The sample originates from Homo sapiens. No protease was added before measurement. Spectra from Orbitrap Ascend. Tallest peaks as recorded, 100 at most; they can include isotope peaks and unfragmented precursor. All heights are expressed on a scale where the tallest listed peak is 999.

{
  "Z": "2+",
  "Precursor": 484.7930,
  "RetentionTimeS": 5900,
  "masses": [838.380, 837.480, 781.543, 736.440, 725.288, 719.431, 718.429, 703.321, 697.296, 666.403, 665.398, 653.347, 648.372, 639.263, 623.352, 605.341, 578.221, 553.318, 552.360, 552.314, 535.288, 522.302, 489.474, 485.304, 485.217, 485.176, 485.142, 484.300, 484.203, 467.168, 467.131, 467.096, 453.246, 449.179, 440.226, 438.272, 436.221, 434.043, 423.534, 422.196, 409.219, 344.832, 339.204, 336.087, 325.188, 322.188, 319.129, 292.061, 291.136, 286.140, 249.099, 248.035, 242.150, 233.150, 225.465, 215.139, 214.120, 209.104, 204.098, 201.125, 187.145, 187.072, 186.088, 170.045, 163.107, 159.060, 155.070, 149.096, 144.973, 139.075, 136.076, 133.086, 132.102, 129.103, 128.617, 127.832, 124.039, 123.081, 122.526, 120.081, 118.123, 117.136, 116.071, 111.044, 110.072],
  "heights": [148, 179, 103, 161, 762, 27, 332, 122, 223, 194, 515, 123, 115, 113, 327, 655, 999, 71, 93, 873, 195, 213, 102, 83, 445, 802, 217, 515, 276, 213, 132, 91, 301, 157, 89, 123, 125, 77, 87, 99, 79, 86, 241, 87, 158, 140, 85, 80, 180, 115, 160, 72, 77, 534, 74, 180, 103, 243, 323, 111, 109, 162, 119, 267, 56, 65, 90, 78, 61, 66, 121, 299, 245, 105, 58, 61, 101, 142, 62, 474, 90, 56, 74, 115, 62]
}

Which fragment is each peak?
y1 +L (132.102), y2 +T (233.150), b2 +AH (209.104), b3 +L (322.188), b4 +S (409.219), b5 +L (522.302), b6 +T (623.352), b7 +I (736.440), b8 +T (837.480), y2-H2O (215.139), b6-H2O (605.341), b7-H2O (718.429), imm. H (110.072), b7-H2O 13C (719.431)

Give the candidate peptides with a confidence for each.
AHLSLTITL
Posterior probability: 99%
Competing matches: n/a

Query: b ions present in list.
b2, b3, b4, b5, b6, b7 and b8.

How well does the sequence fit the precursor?
Calculated m/z 484.7924 implies an error of +1.3 ppm.